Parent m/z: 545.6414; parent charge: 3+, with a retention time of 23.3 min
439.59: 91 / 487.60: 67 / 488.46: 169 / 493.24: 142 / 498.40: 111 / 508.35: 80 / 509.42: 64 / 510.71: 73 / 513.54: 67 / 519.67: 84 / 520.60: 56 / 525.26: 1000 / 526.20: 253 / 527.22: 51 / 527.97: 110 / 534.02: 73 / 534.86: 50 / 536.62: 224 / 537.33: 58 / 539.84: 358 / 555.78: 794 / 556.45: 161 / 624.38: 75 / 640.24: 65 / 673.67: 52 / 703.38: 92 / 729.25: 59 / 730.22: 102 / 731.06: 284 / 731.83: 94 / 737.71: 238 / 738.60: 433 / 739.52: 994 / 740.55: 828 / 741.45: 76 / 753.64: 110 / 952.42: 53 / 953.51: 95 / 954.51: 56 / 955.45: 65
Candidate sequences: {"(tmtpro)-EK(tmtpro)EDHVNR": 0.95}
PTMs: a TMTpro tag on the N-terminus and a TMTpro tag on K2; Matched intensity: 37%; Cleavages seen: 4 of 7; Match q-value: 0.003; Measured neutral mass: 1633.902 Da; Order not shown by the fragments: E1-E3, V6-N7
Annotated peaks: 525.26 -> y(4), 640.24 -> y(5), 498.40 -> b(3)²⁺, 555.78 -> b(4)²⁺, 624.38 -> b(5)²⁺, 731.06 -> b(7)²⁺, 539.84 -> p-H2O³⁺, 526.20 -> y(4)+i

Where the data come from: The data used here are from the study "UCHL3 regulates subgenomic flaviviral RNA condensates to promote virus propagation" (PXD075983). The material is from Homo sapiens. Biotin-labelled proteins captured on streptavidin magnetic beads, eluted by boiling, digested, TMT labelled, peptides fractionated; LC-MS/MS on Q Exactive Orbitrap. Sample conditions: strain: HEK293; material: streptavidin pulldown of cell lysate; extract: biotinylated proteins (BASU proximity labelling, streptavidin enrichment); mixed conditions: ZIKV sfRNA-BoxB or control RNA motif, Zika virus or mock infection. Protease for the digest: trypsin. These are CID spectra acquired on Q Exactive HF. Fragment masses are of low resolution, good to about 0.5 m/z.